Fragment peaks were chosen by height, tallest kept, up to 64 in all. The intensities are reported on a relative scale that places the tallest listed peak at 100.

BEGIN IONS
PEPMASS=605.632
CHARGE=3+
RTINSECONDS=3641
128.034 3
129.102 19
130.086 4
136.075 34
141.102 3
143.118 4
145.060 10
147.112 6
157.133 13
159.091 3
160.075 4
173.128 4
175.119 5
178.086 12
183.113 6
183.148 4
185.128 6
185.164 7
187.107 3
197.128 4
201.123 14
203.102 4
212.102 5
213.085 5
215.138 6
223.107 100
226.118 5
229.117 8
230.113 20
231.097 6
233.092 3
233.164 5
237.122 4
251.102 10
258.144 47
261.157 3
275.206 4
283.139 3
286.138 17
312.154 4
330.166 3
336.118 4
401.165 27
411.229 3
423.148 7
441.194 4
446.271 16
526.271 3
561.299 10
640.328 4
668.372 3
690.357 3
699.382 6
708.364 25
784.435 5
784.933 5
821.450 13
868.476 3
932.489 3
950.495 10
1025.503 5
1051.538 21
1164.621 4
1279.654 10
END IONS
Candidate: SYD(+57.02)LDITEIFDGNKK
Match probability: 80%
Also possible: (+57.02)-SYDLDITEIFDGNKK - 10%
The doubt is over which residue is modified.
Observed mass: 1813.874 Da
Assigned peaks for the leading candidate:
- 147.112: y1 +K
- 275.206: y2 +K
- 446.271: y4 +GN
- 561.299: y5 +D
- 708.364: y6 +F
- 821.450: y7 +I
- 411.229: y7^2
- 950.495: y8 +E
- 1051.538: y9 +T
- 526.271: y9^2
- 1164.621: y10 +I
- 1279.654: y11 +D
- 640.328: y11^2
- 251.102: b2 +SY
- 423.148: b3 +D(+57.02)
- 129.102: y1-H2O
- 130.086: y1-NH3
- 690.357: y6-H2O
- 932.489: y8-H2O
- 233.092: b2-H2O
- 223.107: a2
- 197.128: int IT-H2O
- 201.123: int LD-CO
- 203.102: int TE-CO
- 213.085: int TE-H2O
- 215.138: int IT
- 229.117: int LD
- 231.097: int TE
- 233.164: int IF-CO
- 258.144: int D(+57.02)L-CO
- 261.157: int IF
- 286.138: int D(+57.02)L
- 312.154: int DIT-H2O
- 330.166: int DIT
- 336.118: int YD(+57.02)
- 401.165: int D(+57.02)LD
- 136.075: immonium Y

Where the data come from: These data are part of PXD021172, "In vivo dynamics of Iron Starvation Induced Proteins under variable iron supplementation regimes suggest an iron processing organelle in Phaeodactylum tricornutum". The biological material was derived from Phaeodactylum tricornutum. Sample conditions: material: cells. The proteins had been digested by trypsin. Acquisition instrument: Q Exactive Plus.